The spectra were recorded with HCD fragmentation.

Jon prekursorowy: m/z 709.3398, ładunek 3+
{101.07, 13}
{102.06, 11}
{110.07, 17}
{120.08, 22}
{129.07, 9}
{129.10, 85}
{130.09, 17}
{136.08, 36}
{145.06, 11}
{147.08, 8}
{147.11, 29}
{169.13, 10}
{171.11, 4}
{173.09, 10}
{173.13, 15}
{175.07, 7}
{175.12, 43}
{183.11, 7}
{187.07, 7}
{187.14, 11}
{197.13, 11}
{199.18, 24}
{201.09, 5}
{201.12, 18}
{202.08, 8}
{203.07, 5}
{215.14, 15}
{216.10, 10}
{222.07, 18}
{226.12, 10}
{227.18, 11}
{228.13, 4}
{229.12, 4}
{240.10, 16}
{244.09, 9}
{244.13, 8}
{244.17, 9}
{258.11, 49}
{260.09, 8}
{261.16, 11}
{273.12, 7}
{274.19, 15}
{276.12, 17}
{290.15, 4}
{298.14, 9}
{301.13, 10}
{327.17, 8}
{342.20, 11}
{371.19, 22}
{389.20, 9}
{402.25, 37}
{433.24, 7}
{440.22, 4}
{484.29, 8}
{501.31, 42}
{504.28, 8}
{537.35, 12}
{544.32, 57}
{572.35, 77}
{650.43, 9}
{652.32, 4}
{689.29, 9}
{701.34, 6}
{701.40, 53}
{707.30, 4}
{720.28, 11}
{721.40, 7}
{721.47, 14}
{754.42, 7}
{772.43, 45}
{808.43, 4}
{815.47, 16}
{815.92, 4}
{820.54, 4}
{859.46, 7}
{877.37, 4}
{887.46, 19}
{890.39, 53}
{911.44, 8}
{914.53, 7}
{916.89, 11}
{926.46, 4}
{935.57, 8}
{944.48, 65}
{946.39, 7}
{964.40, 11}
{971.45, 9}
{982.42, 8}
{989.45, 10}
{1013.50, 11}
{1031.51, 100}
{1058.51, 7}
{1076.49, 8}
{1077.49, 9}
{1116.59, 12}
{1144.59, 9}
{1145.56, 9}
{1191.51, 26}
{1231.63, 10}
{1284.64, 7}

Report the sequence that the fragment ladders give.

The precursor at m/z 709.3398, charge 3+, has a neutral mass of 2124.998 Da.

The y-ion series, read from the C-terminus, with a start of 19.018 (water plus a proton):
y1 175.12: +156.10 = R
y2 274.19: +99.07 = V
y3 402.25: +128.06 = Q
y4 501.31: +99.06 = V
y5 572.35: +71.04 = A
y6 701.40: +129.05 = E
y7 772.43: +71.03 = A
y8 887.46: +115.03 = D
y9 944.48: +57.02 = G
y10 1031.51: +87.03 = S
y11 1144.59: +113.08 = L/I
y12 1231.63: +87.04 = S
The whole peptide (MH+) lies 894.37 above the last y ion, matching a stretch of undetermined residues

From a start of one proton (1.007), the b ions read from the N-terminal end:
b2 175.07: +174.06 = a mass that would fit S + S
b3 276.12: +101.05 = T
b4 389.20: +113.08 = L/I
b ion 982.42: +593.22 = a stretch of undetermined residues

The complement of y 1231.63 lies 506.18 from b 389.20: a stretch of undetermined residues

These singly charged ions give only part of the sequence: <174.06>TL<506.18>SLSGDAEAVQVR. L = Leu or Ile.

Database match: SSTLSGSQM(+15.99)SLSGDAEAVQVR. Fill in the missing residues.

SS accounts for the 174.06 gap (calc. 174.064).
SGSQM(+15.99) accounts for the 506.18 gap (calc. 506.179).
The peptide's calculated mass is 2124.996 Da.

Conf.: 0.99
Ions assigned:
mz,ion
1031.51,y10
572.35,y5
944.48,y9
701.40,y6
258.11,b3-H2O
772.43,y7
175.12,y1
501.31,y4
402.25,y3
371.19,b4-H2O
887.46,y8
201.12,int(LS)
276.12,b3
173.13,int(LS-CO)
215.14,int(TL)
274.19,y2
101.07,imm Q
964.40,b10-H2O
187.14,int(TL-CO)
1013.50,y10-H2O
145.06,int(SG)
197.13,int(TL-H2O)
102.06,imm E
216.10,int(SQ)
1231.63,y12
173.09,int(AE-CO)
1144.59,y11
1077.49,b11-H2O
389.20,b4
244.09,int(GDA)
982.42,b10
484.29,y4-NH3
147.08,a2
260.09,int(SGD)
175.07,b2
187.07,int(DA)
754.42,y7-H2O
183.11,int(LS-H2O)
273.12,int(GSQ)
201.09,int(AE)
228.13,int(VQ)
171.11,int(AV)
877.37,b9-H2O
Looks chimeric with: ARIPVIAVDSDKNQLATANK [z=3] - y1 147.11, y2 261.16, y4 433.24, y5 504.28, b5 537.35, b6 650.43, b7 721.47, b8 820.54, y8 859.46, b9 935.57